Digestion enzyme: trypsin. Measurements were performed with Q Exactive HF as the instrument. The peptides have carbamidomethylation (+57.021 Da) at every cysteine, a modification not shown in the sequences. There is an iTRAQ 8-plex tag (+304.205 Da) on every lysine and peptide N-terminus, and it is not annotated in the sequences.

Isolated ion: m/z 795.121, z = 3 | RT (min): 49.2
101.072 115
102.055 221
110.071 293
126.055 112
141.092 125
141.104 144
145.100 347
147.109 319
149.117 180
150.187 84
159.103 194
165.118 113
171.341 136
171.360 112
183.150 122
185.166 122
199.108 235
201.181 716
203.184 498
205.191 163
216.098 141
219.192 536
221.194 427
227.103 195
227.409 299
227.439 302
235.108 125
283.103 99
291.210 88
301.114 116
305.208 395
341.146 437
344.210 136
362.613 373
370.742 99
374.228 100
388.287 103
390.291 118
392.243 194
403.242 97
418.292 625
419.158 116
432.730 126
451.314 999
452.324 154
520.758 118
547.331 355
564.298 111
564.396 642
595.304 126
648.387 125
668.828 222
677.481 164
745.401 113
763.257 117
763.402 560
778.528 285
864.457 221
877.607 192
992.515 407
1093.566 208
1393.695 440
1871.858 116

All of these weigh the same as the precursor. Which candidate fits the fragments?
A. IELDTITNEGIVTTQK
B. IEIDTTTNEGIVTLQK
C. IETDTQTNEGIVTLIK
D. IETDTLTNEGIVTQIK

Answer: C, IETDTQTNEGIVTLIK. Number of matched b and y ions: 3 for A, 3 for B, 13 for C and 7 for D.

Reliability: confident, 99%
Fragment assignments:
101.072 imm Q
102.055 imm E
283.103 int(NEG-H2O)
301.114 int(NEG)
305.208 tag ion
418.292 b1
451.314 y1
547.331 b2
564.396 y2
648.387 b3
677.481 y3
745.401 b4-H2O
763.402 b4
778.528 y4
864.457 b5
877.607 y5
992.515 b6
1093.566 b7
1393.695 b10